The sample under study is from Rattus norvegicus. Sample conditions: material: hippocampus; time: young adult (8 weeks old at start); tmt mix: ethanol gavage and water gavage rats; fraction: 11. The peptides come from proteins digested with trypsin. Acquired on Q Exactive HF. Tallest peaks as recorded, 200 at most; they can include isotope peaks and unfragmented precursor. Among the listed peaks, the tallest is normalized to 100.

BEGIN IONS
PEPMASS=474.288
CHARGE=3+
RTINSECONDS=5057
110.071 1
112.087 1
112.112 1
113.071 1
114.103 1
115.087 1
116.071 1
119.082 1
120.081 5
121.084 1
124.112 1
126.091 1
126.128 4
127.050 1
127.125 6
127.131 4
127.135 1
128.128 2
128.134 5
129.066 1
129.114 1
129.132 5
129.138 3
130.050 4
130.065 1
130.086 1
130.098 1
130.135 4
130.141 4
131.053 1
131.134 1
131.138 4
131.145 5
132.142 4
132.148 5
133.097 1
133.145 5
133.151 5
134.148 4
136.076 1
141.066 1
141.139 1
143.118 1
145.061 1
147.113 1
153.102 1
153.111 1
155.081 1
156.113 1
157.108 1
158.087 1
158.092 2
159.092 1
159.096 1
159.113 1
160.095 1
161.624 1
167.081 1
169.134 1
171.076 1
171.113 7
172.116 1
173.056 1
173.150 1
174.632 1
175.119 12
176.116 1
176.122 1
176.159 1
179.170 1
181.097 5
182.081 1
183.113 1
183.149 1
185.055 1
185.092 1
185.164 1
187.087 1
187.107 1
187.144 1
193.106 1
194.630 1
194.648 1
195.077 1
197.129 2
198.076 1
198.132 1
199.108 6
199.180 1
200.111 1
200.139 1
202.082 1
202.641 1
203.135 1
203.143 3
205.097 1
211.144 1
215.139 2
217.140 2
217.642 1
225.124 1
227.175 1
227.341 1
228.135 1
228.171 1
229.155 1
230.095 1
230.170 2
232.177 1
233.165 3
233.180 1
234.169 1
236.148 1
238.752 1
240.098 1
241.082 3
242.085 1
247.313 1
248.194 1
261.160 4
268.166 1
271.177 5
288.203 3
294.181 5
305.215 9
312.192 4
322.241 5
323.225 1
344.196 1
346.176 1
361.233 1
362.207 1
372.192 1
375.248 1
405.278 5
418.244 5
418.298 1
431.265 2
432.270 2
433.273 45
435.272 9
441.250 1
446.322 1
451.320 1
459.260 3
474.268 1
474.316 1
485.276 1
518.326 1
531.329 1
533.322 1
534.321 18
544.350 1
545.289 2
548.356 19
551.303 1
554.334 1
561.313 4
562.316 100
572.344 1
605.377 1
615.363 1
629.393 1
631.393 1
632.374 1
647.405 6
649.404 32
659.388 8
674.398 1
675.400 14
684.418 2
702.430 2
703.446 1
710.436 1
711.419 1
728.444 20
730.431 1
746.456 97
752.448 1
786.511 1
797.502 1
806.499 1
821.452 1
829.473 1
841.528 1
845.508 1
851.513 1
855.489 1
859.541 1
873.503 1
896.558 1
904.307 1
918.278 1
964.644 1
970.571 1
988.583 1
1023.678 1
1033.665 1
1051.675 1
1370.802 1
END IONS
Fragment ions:
175.119  y1 +R
288.203  y2 +L
435.272  y3 +F
548.356  y4 +L
649.404  y5 +T
746.456  y6 +P
859.541  y7 +L
988.583  y8 +E
433.273  b1 +(+304.21)-Q
562.316  b2 +E
675.400  b3 +L
873.503  b5 +PT
157.108  y1-H2O
158.092  y1-NH3
271.177  y2-NH3
418.244  y3-NH3
531.329  y4-NH3
631.393  y5-H2O
632.374  y5-NH3
728.444  y6-H2O
841.528  y7-H2O
970.571  y8-H2O
545.289  b2-NH3
855.489  b5-H2O
405.278  a1
534.321  a2
647.405  a3
845.508  a5
171.113  PT-CO internal
181.097  PT-H2O internal
183.149  LP-CO internal
187.144  TL-CO internal
197.129  TL-H2O internal
199.108  PT internal
211.144  LP internal
215.139  TL internal
233.165  LF-CO internal
261.160  LF internal
294.181  LPT-H2O internal
312.192  LPT internal
344.196  TLF-H2O internal
362.207  TLF internal
459.260  PTLF internal
572.344  PTLFL internal
112.087  immonium R-NH3
120.081  immonium F
129.114  immonium R
305.215  whole tag
126.128  tag reporter
127.125  tag reporter
127.131  tag reporter
127.135  tag reporter
128.128  tag reporter
128.134  tag reporter
129.132  tag reporter
129.138  tag reporter
130.135  tag reporter
130.141  tag reporter
131.134  tag reporter
131.138  tag reporter
131.145  tag reporter
132.142  tag reporter
132.148  tag reporter
133.145  tag reporter
133.151  tag reporter
134.148  tag reporter
121.084  immonium F iso1
159.096  y1-NH3 iso1
172.116  PT-CO internal iso1
176.122  y1 iso1
198.132  TL-H2O internal iso1
200.111  PT internal iso1
234.169  LF-CO internal iso1
Proposed sequence: (+304.21)-QELPTLFLR
Probability correct: 0.99
Modifications: a TMTpro tag on the N-terminus; Chemical formula: C60[13C]7H110N14[15N]2O17; Cleavages seen: 8 of 8